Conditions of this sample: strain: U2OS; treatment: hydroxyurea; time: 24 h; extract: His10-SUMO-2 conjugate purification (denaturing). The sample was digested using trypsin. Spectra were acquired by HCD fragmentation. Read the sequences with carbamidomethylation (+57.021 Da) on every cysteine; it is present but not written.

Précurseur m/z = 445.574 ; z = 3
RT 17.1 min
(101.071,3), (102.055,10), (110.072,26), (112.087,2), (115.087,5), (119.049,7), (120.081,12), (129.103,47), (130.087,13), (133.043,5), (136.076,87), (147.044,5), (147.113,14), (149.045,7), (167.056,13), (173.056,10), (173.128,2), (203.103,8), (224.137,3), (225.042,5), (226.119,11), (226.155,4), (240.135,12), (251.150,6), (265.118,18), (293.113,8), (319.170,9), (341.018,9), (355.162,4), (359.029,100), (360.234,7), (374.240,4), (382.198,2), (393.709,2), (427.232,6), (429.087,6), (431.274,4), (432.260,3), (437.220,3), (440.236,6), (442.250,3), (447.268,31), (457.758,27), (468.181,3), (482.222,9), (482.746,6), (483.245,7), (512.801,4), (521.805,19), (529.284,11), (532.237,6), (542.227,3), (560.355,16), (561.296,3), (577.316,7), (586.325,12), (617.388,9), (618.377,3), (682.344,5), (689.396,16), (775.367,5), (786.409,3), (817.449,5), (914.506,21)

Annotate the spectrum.
y1 = 147.113 | y3 = 360.234 | y4 = 447.268 | y4++ = 224.137 | y5 = 560.355 | y6 = 689.396 | y7 = 817.449 | y8 = 914.506 | y8++ = 457.758 | y9++ = 521.805 | y10++ = 586.325 | b2 = 293.113 | b6 = 775.367 | y1-H2O = 129.103 | y1-NH3 = 130.087 | y9-H2O++ = 512.801 | y10-H2O++ = 577.316 | a2 = 265.118 | internal-PQ = 226.119 | internal-KP = 226.155 | internal-PQE = 355.162 | imm Q = 101.071 | imm E = 102.055 | imm R-NH3 = 112.087 | imm Y = 136.076

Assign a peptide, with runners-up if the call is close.
* YEKPQELSGRK (99%)